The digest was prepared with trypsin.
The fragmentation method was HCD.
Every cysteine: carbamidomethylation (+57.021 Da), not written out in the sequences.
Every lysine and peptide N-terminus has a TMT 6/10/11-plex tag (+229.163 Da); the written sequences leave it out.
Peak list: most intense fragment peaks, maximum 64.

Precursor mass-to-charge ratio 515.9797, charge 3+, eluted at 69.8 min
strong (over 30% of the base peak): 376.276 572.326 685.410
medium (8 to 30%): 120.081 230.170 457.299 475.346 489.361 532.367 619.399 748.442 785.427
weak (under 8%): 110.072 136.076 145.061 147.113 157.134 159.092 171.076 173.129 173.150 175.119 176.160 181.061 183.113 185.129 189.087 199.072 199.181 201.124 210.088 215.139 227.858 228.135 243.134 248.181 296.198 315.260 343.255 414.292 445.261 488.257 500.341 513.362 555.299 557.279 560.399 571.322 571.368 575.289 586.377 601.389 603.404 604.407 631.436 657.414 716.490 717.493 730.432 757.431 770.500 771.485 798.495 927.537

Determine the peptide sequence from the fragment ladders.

Precursor neutral mass is 1544.917 Da (m/z 515.9797, charge state 3+).

The y-ion series, read from the C-terminus, with a start of 19.018 (water plus a proton):
y1 376.276: +357.258 = K(+229.16)
y2 475.346: +99.070 = V
y3 532.367: +57.021 = G
y4 619.399: +87.032 = S
y5 748.442: +129.043 = E
MH+ exceeds the last y ion by 797.48, corresponding to residues not identified by this step

b series, read from the N-terminus, beginning at a proton (1.007):
b1 343.255: +342.248 = L/I with the terminal +229.16
b2 457.299: +114.044 = N
b3 572.326: +115.027 = D
b4 685.410: +113.084 = L/I
b5 798.495: +113.085 = L/I
b6 927.537: +129.042 = E

Spectrum assigned to INDLIESGVK (calc. 1544.918 Da). The masses do not tell L from I, so that choice is not read from the ladders.

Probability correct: 99%
Peak labels:
y1: 376.276
y2: 475.346
y3: 532.367
y4: 619.399
y5: 748.442
b1: 343.255
b2: 457.299
b3: 572.326
b4: 685.410
b5: 798.495
b6: 927.537
y4-18: 601.389
y5-18: 730.432
b3-17: 555.299
a1: 315.260
a4: 657.414
a5: 770.500
internal SG: 145.061
internal IE-28: 215.139
internal IE: 243.134
intact tag: 230.170